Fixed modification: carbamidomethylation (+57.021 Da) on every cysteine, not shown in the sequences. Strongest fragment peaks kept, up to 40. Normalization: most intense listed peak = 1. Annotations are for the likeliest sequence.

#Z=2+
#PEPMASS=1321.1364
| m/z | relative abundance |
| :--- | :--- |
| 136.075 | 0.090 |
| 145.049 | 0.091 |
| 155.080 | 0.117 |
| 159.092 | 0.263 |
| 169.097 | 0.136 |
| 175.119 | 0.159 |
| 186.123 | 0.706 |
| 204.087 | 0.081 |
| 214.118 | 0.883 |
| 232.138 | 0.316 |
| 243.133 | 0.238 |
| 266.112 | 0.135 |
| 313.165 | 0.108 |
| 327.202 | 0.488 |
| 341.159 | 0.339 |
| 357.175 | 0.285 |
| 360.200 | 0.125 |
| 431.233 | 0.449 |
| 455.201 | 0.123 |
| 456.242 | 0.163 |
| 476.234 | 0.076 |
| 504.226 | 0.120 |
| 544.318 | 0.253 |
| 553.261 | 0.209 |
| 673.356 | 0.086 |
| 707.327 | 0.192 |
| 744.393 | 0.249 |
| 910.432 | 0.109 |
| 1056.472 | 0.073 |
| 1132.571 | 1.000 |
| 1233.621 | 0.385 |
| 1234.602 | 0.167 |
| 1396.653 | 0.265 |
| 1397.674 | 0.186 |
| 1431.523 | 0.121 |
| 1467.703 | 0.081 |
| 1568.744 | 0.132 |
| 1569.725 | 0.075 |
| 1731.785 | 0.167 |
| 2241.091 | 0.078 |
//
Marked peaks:
- y10, 1132.571
- b2, 214.118
- a2, 186.123
- b3, 327.202
- y4, 431.233
- y11, 1233.621
- int. PGW, 341.159
- y2, 232.138
- int. LEN, 357.175
- y12, 1396.653
- immonium W, 159.092
- y5, 544.318
- y7, 744.393
- int. LE, 243.133
- b5-NH3, 553.261
- b7-NH3, 707.327
- b4, 456.242
- y1, 175.119
- y14, 1568.744
- y3, 360.200
- int. NPGW, 455.201
- int. PG, 155.080
- b8, 910.432
- immonium Y, 136.075
- y6, 673.356
- y13, 1467.703
- b9-NH3, 1056.472
Candidate: NVLENPGWYTAYTPYQAEIAQGR
Confidence: almost certain
Other contenders: none
Monoisotopic mass: 2640.2609 Da
Mass error: -1.0 ppm
Explained intensity: 83%
Bonds covered: 16 of 22
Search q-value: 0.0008
Neutral mass: 2640.258 Da
Order not shown by the fragments: N1-V2, N5-W8, P14-Q16

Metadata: Protein digestion was performed with trypsin. MS used: Q Exactive. Note that fragments of known charge are reported as if singly charged.